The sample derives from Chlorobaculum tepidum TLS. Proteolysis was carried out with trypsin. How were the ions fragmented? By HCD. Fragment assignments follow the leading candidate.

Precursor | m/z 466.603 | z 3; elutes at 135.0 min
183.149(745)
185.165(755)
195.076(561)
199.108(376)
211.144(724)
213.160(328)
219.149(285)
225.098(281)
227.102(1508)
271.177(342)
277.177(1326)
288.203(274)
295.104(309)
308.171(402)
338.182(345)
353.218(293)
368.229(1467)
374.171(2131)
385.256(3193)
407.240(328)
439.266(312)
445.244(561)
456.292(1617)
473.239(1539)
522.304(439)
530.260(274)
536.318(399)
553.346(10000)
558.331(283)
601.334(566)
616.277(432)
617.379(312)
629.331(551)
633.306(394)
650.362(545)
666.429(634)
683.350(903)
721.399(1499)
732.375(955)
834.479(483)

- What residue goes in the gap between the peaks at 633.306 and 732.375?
  Spacing 99.069 -> valine (V), residue mass 99.068.

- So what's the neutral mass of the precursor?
  The value is 1396.787 Da, the product of (m/z − 1.00728) and 3.

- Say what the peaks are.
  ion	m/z
y2 +IR	288.203
y3 +P	385.256
y4 +A	456.292
y5 +P	553.346
y5^2+	277.177
y6 +L	666.429
b5	633.306
b6 +V	732.375
y2-NH3	271.177
y3-NH3	368.229
y4-NH3	439.266
y5-NH3	536.318
b5-NH3	616.277
internal LP-CO	183.149
internal VL-CO	185.165
internal PE-CO	199.108
internal LP	211.144
internal VL	213.160
internal PE	227.102
internal PEF	374.171
internal PEFV	473.239

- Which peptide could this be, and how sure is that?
  MKPEFVLPAPIR
Match probability: 0.99

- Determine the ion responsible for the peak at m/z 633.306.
  m/z 633.306 is b5: the first 5 residues (MKPEF), charge 1+.